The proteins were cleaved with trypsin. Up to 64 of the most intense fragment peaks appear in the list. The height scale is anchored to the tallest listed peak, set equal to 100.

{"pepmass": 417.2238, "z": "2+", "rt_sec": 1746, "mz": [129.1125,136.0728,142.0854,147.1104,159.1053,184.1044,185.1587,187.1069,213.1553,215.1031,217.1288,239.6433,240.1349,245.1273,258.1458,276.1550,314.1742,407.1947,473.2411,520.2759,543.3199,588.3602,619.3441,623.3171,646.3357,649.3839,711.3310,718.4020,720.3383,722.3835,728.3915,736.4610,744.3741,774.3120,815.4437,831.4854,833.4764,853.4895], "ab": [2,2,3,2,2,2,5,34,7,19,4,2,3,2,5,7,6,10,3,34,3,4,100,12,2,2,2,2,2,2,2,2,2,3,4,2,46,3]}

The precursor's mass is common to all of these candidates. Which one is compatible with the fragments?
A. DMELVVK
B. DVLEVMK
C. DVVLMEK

C, DVVLMEK. The b and y ion matches total 2 for A, 4 for B and 8 for C.

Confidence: 0.99
Assignments: 147.1104 = y1, 187.1069 = a2, 213.1553 = int. VL, 215.1031 = b2, 245.1273 = int. LM, 258.1458 = y2-18, 276.1550 = y2, 314.1742 = b3, 407.1947 = y3, 473.2411 = int. VLME, 520.2759 = y4, 619.3441 = y5, 718.4020 = y6